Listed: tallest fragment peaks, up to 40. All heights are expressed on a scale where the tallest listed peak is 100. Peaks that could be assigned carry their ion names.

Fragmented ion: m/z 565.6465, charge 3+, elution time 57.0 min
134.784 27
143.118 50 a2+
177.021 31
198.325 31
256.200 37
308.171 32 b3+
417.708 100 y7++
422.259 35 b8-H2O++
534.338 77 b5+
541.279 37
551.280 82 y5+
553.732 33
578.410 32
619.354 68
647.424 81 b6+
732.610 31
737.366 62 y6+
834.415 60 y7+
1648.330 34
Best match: VAHLILVDPWGFAEK, 90%
Elemental formula: C82H123N19O20 | Calculated monoisotopic mass: 1693.9192 Da | Mass error: -0.9 ppm | Explained intensity: 62% | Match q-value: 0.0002 | Organism: Caenorhabditis elegans | Precursor neutral mass: 1693.918 Da

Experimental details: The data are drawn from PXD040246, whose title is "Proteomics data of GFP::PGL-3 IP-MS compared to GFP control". The sample analysed here came from Caenorhabditis elegans. The sample: material: embryos; treatment: heat stress (26 °C); extract: GFP-Trap immunoprecipitation. The protein sample was treated with trypsin for digestion. The measurements used Orbitrap Exploris 480 as the mass spectrometer and HCD for fragmentation.